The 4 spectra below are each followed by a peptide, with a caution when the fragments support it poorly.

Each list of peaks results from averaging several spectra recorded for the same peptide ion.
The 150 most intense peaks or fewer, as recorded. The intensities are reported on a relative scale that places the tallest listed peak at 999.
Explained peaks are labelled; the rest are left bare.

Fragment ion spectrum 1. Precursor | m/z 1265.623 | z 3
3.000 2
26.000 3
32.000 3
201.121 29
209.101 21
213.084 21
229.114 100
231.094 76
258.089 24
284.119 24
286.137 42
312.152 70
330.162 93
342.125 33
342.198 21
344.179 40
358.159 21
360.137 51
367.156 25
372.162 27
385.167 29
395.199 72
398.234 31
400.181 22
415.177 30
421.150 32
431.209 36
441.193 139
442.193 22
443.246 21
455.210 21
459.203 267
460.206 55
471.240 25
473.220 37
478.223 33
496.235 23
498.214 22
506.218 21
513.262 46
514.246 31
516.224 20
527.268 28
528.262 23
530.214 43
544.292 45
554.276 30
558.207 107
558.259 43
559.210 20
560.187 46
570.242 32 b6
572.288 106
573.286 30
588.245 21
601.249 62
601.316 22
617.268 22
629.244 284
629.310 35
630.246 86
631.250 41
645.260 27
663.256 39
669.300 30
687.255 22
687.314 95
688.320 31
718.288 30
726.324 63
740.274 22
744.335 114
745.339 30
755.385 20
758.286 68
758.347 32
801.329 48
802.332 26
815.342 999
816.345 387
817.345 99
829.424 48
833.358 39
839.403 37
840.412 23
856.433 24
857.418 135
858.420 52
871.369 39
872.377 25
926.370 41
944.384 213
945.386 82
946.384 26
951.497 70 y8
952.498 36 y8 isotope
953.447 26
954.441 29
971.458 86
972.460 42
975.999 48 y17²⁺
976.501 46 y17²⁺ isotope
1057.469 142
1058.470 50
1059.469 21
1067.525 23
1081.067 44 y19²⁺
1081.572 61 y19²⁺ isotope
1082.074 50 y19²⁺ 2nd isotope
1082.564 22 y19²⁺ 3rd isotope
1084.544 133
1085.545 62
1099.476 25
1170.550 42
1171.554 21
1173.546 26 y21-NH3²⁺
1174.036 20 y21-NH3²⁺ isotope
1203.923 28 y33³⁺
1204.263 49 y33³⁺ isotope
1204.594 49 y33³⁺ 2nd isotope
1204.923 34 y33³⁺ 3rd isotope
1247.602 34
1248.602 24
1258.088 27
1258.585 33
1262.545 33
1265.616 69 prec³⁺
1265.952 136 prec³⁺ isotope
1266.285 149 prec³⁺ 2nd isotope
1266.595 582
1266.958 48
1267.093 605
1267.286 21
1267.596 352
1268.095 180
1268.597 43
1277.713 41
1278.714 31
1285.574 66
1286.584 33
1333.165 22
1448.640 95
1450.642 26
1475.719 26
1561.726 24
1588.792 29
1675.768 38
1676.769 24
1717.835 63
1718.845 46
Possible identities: {"NAPEGTYDAVIVDSSDPIGPAQELFEKPFFQSVAR": "tentative, 60%", "something else": "tentative, 40%"}

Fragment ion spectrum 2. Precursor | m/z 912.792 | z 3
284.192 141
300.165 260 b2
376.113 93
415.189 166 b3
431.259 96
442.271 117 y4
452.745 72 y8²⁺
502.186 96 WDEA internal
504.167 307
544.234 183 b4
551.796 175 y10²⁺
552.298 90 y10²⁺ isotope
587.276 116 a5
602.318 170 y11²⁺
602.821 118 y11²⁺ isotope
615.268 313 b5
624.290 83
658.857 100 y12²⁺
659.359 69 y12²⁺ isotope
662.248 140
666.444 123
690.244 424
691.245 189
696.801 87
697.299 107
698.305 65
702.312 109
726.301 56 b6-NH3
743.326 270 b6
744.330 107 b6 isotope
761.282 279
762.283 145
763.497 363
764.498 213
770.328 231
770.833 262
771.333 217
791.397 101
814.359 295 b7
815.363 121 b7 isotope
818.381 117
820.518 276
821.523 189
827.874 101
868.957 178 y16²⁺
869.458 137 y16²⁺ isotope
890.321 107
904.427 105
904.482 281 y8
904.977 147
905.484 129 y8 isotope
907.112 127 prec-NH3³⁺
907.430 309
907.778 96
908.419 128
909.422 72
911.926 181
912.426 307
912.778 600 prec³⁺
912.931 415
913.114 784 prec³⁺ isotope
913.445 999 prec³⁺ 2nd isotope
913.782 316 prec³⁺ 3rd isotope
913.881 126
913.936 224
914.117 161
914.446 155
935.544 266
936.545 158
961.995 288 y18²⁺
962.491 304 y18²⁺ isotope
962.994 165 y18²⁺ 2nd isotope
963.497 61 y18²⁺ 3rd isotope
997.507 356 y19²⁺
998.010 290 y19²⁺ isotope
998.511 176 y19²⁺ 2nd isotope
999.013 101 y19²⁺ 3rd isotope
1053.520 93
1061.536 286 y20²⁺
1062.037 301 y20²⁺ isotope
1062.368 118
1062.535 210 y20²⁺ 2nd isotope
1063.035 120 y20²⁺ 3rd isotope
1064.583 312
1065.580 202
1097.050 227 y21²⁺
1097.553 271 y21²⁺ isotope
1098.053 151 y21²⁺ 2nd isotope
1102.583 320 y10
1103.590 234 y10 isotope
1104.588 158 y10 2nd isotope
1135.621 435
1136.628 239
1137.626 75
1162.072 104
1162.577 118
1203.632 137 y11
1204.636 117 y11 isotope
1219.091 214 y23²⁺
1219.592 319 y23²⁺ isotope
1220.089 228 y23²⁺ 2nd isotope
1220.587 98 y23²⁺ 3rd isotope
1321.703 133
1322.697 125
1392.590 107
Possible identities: {"LWDEAQADAGYTVLTPTPHLDLGPR": "firm, 99%"}
Share of listed intensity explained: 55%

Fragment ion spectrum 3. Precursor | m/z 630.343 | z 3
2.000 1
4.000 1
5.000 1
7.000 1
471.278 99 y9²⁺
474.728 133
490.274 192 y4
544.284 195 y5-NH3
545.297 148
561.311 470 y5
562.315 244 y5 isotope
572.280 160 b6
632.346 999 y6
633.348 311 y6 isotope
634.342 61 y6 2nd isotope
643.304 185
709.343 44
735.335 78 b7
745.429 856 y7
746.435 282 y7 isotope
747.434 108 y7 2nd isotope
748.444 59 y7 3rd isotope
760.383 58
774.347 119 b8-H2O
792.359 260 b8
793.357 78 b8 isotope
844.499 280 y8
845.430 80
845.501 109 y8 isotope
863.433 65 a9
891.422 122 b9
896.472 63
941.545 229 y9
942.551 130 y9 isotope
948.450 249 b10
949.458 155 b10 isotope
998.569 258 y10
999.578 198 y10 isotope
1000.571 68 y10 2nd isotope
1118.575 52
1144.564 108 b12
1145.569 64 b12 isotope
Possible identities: {"MVGQGVYGVGPVLAALMAR": "firm, 99%"}
Share of listed intensity explained: 90%

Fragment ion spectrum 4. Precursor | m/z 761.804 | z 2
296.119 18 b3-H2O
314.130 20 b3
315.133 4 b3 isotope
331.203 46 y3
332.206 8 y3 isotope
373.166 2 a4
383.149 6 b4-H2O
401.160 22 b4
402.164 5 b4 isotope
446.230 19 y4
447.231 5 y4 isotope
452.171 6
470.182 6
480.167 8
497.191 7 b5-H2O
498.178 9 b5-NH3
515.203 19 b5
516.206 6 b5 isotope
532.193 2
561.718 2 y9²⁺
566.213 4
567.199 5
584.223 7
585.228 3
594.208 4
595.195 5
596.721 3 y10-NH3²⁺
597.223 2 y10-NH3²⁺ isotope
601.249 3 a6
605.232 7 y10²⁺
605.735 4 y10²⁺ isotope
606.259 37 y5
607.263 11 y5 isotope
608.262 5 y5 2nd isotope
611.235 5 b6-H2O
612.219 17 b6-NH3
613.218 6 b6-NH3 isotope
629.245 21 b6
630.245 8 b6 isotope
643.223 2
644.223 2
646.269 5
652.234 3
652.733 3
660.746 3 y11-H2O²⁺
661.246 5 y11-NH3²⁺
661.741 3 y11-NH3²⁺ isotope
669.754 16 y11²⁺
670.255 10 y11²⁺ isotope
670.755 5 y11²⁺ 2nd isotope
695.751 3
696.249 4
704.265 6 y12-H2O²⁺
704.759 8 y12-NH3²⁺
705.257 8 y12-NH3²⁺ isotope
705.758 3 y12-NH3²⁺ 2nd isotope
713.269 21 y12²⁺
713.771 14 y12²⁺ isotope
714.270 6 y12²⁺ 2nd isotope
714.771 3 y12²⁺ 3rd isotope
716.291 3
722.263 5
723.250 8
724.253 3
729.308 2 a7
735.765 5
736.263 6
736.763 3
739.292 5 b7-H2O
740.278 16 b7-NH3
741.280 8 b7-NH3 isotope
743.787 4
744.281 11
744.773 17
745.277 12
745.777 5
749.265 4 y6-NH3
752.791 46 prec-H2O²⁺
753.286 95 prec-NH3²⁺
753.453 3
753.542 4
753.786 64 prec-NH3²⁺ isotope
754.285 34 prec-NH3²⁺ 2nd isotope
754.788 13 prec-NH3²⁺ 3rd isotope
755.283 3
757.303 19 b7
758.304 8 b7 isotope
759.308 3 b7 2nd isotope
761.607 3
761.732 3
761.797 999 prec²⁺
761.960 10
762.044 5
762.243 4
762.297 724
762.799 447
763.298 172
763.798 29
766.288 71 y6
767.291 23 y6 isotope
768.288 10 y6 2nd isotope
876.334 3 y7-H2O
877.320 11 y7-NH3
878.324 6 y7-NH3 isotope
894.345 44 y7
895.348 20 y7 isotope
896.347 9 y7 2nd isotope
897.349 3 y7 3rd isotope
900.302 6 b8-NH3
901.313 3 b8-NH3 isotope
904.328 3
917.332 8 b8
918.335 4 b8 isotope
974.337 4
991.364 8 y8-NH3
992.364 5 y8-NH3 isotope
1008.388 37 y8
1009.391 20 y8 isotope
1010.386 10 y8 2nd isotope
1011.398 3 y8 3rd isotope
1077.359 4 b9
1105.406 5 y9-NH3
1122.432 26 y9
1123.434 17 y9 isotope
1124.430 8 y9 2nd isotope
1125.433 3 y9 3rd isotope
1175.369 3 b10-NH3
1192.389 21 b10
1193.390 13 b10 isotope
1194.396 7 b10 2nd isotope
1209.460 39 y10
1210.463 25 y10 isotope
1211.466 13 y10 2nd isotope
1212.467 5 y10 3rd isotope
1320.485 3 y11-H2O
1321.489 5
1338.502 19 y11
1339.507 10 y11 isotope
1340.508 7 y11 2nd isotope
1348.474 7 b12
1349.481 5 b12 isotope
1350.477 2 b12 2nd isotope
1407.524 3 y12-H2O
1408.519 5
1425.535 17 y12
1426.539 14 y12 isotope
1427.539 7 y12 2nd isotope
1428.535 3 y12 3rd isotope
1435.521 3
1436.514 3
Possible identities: {"PSESNNQC[+57.0215]C[+57.0215]DGVR": "firm, 99%"}
Share of listed intensity explained: 60%

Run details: In terms of species, the sample is from Zea mays. Precursor fragmentation: CID.